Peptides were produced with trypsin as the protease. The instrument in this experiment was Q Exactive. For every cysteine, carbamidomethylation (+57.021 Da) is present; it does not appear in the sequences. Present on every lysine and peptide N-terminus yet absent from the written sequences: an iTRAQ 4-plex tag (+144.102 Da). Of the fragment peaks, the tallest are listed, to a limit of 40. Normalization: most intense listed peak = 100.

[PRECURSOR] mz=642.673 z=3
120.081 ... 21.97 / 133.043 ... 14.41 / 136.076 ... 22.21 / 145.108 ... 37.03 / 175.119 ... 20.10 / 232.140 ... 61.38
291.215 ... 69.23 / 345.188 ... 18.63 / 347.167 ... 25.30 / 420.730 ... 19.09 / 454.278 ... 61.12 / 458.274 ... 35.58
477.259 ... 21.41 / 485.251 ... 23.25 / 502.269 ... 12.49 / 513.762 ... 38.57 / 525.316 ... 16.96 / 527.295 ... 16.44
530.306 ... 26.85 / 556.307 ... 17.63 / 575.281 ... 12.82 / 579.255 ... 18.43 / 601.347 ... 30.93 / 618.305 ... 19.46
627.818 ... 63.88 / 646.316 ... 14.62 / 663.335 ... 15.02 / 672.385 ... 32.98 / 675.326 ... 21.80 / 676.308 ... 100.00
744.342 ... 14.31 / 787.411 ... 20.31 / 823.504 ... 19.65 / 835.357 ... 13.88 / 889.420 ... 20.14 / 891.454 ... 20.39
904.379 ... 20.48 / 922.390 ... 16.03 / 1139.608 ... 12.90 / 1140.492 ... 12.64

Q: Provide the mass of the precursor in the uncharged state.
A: Mass (neutral) 1924.997 Da, computed as (m/z − 1.00728) × 3.

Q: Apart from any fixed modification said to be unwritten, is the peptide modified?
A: Yes, the peptide has deamidation on N8.

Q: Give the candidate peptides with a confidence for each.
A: {"MYKEEGLN(+0.98)AFYK": "confident"}

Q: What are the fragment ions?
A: 291.215 = y1; 454.278 = y2; 601.347 = y3; 672.385 = y4; 787.411 = y5; 420.730 = b4 2+; 485.251 = b5 2+; 513.762 = b6 2+; 1139.608 = b7; 627.818 = b8 2+; 663.335 = b9 2+; 120.081 = imm F; 136.076 = imm Y; 145.108 = whole tag